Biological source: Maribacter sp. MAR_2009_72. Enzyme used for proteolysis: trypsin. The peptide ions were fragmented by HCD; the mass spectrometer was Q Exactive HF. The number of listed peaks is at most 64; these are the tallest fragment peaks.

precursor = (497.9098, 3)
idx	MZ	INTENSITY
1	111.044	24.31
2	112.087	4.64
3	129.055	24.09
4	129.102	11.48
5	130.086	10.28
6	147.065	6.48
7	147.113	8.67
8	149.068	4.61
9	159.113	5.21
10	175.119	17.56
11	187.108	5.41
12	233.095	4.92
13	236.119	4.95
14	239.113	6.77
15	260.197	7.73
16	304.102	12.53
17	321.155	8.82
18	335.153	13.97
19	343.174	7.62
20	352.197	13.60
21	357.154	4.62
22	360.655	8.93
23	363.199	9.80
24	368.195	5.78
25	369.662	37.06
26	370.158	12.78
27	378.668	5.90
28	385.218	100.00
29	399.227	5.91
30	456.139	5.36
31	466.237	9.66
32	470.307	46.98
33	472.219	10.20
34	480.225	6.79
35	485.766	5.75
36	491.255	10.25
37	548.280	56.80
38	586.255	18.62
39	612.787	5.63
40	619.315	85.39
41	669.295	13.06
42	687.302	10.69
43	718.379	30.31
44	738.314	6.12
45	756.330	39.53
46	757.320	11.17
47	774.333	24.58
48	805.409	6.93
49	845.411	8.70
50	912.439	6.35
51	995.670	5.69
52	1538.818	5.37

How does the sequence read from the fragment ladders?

From precursor m/z 497.9098 and charge 3+, the neutral mass comes to 1490.708 Da.

We read the y series from the C-terminus, starting from water plus a proton (19.018):
y1 175.119: +156.101 = R
y3 363.199: +188.080 = possibly G + M, or S + T (order not shown)
y4 491.255: +128.056 = Q
y5 548.280: +57.025 = G
y6 619.315: +71.035 = A
y7 718.379: +99.064 = V
y8 805.409: +87.030 = S
Delta (MH+ - last y): 686.31 = an unresolved gap

b ions, from the N-terminus, starting at a proton (1.007):
b(n) 343.174: +342.167 = possibly R + W (order not shown)
b(n) 472.219: +129.045 = E
b(n) 586.255: +114.036 = N
b(n) 687.302: +101.047 = T
b(n) 774.333: +87.031 = S

Together the steps give {342.167}ENTSVAGQ{188.080}R, with each open stretch written as its mass.

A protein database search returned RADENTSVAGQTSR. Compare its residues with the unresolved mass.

342.167 Da is RAD, whose residues add up to 342.165.
188.080 Da is TS, whose residues add up to 188.080.
Its calculated mass is 1490.707 Da, and the precursor gives 1490.708.

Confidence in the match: secure
Annotation:
m/z 619.315: y6
m/z 548.280: y5
m/z 756.330: b7-H2O
m/z 718.379: y7
m/z 774.333: b7
m/z 586.255: b5
m/z 175.119: y1
m/z 335.153: b6-H2O++
m/z 669.295: b6-H2O
m/z 757.320: b7-NH3
m/z 687.302: b6
m/z 491.255: y4
m/z 472.219: b4
m/z 363.199: y3
m/z 343.174: b3
m/z 805.409: y8
m/z 378.668: b7-H2O++
m/z 187.108: int. SV
m/z 159.113: int. SV-CO
m/z 112.087: imm(R-NH3)